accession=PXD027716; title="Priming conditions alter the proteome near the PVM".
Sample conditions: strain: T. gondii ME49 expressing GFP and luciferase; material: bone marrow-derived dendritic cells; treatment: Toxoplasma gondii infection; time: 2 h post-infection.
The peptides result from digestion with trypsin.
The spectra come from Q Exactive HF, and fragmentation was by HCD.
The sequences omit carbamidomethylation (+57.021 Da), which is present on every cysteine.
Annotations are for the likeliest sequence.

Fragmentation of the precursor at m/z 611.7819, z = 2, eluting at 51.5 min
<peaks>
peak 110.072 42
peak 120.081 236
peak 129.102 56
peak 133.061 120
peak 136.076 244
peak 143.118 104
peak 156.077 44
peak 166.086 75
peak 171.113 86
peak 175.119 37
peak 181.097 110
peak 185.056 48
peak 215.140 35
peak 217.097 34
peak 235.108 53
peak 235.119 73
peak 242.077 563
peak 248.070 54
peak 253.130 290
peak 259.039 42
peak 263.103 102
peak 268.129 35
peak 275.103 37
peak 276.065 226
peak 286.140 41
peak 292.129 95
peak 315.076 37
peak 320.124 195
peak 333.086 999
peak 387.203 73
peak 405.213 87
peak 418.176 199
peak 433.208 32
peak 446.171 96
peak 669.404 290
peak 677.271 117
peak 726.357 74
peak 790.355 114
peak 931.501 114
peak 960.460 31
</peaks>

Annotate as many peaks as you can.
{"156.077": "y1 +H", "253.130": "y2 +P", "677.271": "y6", "790.355": "y7 +L", "960.460": "y9 +GI", "263.103": "b2 +FD", "320.124": "b3 +G", "433.208": "b4 +I", "235.119": "y2-H2O", "726.357": "y7-CH4SO", "235.108": "a2", "292.129": "a3", "405.213": "a4", "286.140": "internal-DGI", "110.072": "H immonium", "120.081": "F immonium", "136.076": "Y immonium"}

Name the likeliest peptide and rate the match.
FDGILGM(ox)GYPH (prob. 0.99)